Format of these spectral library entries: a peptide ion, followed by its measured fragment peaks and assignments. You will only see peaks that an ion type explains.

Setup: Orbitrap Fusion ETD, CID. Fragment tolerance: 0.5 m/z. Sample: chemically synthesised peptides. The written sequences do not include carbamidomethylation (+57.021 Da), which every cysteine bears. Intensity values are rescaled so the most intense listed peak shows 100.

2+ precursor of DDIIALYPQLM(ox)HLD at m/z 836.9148
344.1  9 b3
457.2  9 b4
510.3  10 b5-H2O
528.3  22 b5
529.3  7 b5 13C
531.2  8 y4
613.3  6 a6
623.4  11 b6-H2O
641.4  40 b6
642.4  11 b6 13C
644.4  19 y5
665.5  9 y11 2+
754.4  7 y6-H2O
772.4  10 y6
776.4  10 a7
786.4  14 b7-H2O
804.5  90 b7
805.5  20 b7 13C
827.7  41 p-H2O 2+
869.4  100 y7
870.4  30 y7 13C
1029.5  8 b9
1032.5  87 y8
1033.5  23 y8 13C
1145.5  30 y9
1146.5  11 y9 13C
1216.6  33 y10
1217.6  14 y10 13C
P(correct): 99%

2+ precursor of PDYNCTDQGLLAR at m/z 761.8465
359.2  10 y3
529.3  9 y5
657.3  21 y6
658.3  6 y6 13C
733.2  21 b6-H2O
752.6  100 p-H2O 2+
772.4  9 y7
773.4  6 y7 13C
866.3  10 b7
873.5  11 y8
1033.5  10 y9
1034.6  7 y9 13C
1147.6  12 y10
1260.6  6 b11-NH3
P(correct): 90%

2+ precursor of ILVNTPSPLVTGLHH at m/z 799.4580
326.2  3 b3
440.3  3 b4
463.2  3 y4
513.3  2 a5
523.3  7 b5-H2O
529.3  11 y10 2+
541.4  11 b5
564.3  12 y5
620.3  2 b6-H2O
663.4  4 y6
677.6  17 y13-H2O 2+
686.5  24 y13 2+
707.3  4 b7-H2O
790.5  75 p-H2O 2+
873.5  11 y8
874.5  3 y8 13C
918.6  2 b9-NH3
960.5  7 y9
1016.6  3 b10-H2O
1017.6  4 b10-NH3
1034.6  4 b10
1057.5  100 y10
1058.5  29 y10 13C
1135.6  2 b11
1158.6  13 y11
1159.7  4 y11 13C
1272.7  10 y12
1273.6  4 y12 13C
1371.7  3 y13
1442.9  3 b14
P(correct): 99%

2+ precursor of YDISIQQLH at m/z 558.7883
269.1  5 y2
279.1  31 b2
364.2  5 a3
379.2  6 y3-H2O
380.2  6 y3-NH3
392.2  21 b3
393.1  4 b3 13C
397.2  15 y3
398.2  5 y3 13C
419.8  30 y7 2+
461.2  19 b4-H2O
462.2  4 b4-H2O 13C
479.2  15 b4
480.2  4 b4 13C
507.2  12 y4-H2O
508.3  17 y4-NH3
525.3  55 y4
526.3  10 y4 13C
549.5  58 p-H2O 2+
574.3  18 b5-H2O
575.3  4 b5-H2O 13C
592.3  18 b5
593.3  5 b5 13C
638.4  31 y5
639.4  6 y5 13C
702.3  4 b6-H2O
720.4  12 b6
725.4  100 y6
726.4  19 y6 13C
838.5  48 y7
839.5  9 y7 13C
848.4  5 b7
953.6  5 y8
961.5  7 b8
P(correct): 99%

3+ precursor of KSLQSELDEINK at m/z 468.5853
199.1  8 b2-NH3
261.2  16 y2
337.3  33 b6 2+
366.3  44 y6 2+
374.2  21 y3
393.8  54 b7 2+
451.2  100 b8 2+
457.3  84 b4
458.3  19 b4 13C
462.8  67 p-H2O 3+
503.3  22 y4
504.3  8 y4 13C
516.0  26 b9 2+
526.3  8 b5-H2O
572.4  17 b10 2+
618.3  83 y5
619.3  23 y5 13C
629.6  30 b11 2+ or y11-H2O 2+
673.3  52 b6
674.3  26 b6 13C
731.4  42 y6
732.4  20 y6 13C
786.4  8 b7
P(correct): 99%